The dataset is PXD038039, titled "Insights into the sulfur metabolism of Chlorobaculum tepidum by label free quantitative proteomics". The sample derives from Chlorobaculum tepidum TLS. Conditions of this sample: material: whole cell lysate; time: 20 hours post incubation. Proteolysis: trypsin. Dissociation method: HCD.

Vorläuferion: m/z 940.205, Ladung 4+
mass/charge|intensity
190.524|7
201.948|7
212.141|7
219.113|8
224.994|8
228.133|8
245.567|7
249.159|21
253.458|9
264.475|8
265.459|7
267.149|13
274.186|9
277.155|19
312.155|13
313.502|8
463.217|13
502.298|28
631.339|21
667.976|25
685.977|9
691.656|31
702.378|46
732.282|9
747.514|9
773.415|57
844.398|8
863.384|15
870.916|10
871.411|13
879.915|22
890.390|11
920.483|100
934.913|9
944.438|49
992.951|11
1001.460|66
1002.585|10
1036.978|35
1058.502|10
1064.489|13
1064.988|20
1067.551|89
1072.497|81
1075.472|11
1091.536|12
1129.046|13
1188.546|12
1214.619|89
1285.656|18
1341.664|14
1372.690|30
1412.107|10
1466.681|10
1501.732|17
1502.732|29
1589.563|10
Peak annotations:
274.186  y2
502.298  y4
631.339  y5
702.378  y6
773.415  y7
920.483  y8
1067.551  y9
1214.619  y10
1285.656  y11
1372.690  y12
1501.732  y13
277.155  b2
463.217  b4
1091.536  b10
844.398  b16^2+
879.915  b17^2+
944.438  b18^2+
1001.460  b19^2+
667.976  b19^3+
1036.978  b20^2+
691.656  b20^3+
1072.497  b21^2+
1129.046  b22^2+
870.916  b17-18^2+
871.411  b17-17^2+
992.951  b19-17^2+
249.159  a2
219.113  int AF
228.133  int NI
1502.732  y13 isotope
Potential peptides:
#1 LYADSKGENIIHGSDSAENAAIESAFFFAAEEVVR (almost certain)
Bonds covered: 20 of 34 | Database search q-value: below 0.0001 | Protein: Nucleoside diphosphate kinase (ndk, Q8KAZ6) | Organism: Chlorobaculum tepidum | Observed mass: 3756.791 Da | Order taken from the database: L1-Y2, A3-D4, S5-I10, I11-S16, E32-V33, V34-R35